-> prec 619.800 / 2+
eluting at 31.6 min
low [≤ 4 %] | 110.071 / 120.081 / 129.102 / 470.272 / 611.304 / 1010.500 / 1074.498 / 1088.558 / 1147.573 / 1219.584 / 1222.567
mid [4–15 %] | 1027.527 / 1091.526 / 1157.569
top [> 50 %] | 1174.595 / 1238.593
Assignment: RAIEM(ox)ERGNF
Assignment confidence: toss-up, 60%
Other contenders: n/a
Precursor neutral mass: 1237.585 Da
Fragment matches: 470.27 [b4]; 1238.59 [precursor]; 120.08 [imm(F)]

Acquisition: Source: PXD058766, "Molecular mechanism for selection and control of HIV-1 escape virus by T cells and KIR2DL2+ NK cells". The study covers Homo sapiens and Human immunodeficiency virus 1. Experimental condition: strain: CD4.221-C*12:02; material: B lymphoblastoid cells; treatment: HIV-1 NL4-3 PolV472A infection; genotype: virus Pol V472A mutant; time: 3 days post infection; extract: HLA class I peptides (W6/32 immunoprecipitation); fraction: odd fraction pool. The experiment did not involve protease digestion of the sample. The mass spectrometer was Q Exactive HF.